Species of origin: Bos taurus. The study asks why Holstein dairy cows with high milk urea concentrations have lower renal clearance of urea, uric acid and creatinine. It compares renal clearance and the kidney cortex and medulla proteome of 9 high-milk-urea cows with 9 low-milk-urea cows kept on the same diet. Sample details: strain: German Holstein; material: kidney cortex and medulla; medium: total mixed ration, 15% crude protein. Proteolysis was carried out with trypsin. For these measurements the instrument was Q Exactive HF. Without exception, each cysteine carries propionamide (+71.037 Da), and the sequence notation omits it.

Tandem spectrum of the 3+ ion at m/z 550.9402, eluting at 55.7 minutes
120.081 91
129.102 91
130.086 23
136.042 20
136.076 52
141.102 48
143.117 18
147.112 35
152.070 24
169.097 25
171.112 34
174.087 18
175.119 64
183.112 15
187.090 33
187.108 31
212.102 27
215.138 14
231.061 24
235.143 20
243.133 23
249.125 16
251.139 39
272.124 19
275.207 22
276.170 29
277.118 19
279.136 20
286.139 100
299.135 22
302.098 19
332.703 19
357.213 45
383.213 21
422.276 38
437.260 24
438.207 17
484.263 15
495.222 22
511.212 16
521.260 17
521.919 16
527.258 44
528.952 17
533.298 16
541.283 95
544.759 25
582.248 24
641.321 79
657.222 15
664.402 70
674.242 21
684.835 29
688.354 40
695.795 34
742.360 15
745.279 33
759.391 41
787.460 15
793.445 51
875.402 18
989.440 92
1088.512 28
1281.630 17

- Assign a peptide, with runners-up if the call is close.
    APNSPDM[Dioxidation]LEIEFKK	90%

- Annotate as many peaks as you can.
  120.08 = imm. F | 129.10 = y1-H2O | 130.09 = y1-NH3 | 141.10 = a2 | 147.11 = y1 | 169.10 = b2 | 275.21 = y2 | 299.14 = int(PNS) | 332.70 = y5++ | 422.28 = y3 | 511.21 = int(PNSPD) | 527.26 = y13+++ | 533.30 = y4-H2O | 582.25 = b6 | 641.32 = y10++ | 664.40 = y5 | 674.24 = int(PNSPDM[Dioxidation]) | 684.84 = y11++ | 745.28 = b7 | 793.45 = y6 | 1281.63 = y10